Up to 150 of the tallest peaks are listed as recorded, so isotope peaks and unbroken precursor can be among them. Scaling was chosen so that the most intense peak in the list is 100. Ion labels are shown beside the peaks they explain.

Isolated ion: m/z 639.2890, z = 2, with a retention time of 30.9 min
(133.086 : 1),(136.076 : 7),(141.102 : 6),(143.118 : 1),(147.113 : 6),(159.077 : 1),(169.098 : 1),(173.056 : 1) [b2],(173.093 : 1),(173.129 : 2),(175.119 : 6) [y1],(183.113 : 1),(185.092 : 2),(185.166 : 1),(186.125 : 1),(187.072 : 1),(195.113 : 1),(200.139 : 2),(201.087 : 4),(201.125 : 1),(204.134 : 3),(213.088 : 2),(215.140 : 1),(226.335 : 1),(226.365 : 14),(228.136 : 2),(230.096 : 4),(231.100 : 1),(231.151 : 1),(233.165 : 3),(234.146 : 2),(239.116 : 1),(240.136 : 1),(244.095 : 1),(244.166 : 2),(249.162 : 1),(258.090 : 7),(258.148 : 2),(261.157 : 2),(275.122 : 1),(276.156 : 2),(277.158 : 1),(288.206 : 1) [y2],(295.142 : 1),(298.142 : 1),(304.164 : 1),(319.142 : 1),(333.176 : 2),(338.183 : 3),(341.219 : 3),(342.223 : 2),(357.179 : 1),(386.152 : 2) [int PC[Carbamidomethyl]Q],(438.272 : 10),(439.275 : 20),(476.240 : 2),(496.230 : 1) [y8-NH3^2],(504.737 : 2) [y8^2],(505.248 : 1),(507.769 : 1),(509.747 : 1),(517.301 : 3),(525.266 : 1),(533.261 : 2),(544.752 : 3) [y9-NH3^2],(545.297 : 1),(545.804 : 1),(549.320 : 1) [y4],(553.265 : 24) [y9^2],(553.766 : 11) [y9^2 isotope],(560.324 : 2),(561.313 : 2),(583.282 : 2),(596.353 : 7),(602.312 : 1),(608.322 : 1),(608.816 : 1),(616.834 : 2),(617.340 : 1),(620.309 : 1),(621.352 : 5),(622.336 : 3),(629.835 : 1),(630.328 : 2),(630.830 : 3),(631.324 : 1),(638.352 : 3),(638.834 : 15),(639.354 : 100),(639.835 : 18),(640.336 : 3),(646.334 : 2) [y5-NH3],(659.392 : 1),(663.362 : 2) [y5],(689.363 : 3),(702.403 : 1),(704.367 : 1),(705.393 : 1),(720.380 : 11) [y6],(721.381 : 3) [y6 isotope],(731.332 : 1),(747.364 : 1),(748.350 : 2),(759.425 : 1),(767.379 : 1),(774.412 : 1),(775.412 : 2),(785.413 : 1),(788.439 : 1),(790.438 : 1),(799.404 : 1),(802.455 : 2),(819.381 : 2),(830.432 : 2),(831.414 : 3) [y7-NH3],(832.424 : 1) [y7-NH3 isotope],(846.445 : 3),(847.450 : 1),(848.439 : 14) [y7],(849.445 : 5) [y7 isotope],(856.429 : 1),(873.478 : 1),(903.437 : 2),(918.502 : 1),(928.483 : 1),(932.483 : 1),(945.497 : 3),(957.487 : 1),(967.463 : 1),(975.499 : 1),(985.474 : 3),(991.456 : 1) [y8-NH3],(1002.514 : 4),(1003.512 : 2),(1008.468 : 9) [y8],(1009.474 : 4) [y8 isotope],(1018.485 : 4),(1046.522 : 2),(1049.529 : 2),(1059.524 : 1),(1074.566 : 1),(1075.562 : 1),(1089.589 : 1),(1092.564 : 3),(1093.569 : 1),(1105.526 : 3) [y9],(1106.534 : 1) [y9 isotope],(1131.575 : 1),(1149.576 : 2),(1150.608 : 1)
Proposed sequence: GDPC[Carbamidomethyl]QGNNFLR
Est. probability: 99%
Modifications: carbamidomethylation on C4
Chemical formula: C52H80N18O18S
Precursor mass error: +1.2 ppm
Explained intensity: 22%
Backbone bonds with an ion: 8 of 10
Source protein: PAN2-PAN3 deadenylation complex catalytic subunit PAN2 (PAN2, Q504Q3)
Measured neutral mass: 1276.563 Da

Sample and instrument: The analysed material came from Homo sapiens. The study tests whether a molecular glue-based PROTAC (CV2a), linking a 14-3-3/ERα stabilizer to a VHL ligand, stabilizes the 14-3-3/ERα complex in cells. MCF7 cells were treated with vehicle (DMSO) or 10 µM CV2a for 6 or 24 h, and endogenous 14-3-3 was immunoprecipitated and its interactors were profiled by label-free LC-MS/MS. The sample: strain: MCF7; material: cells; extract: pan-14-3-3 immunoprecipitation. Digestion enzyme: trypsin. These are HCD spectra acquired on Orbitrap Exploris 480.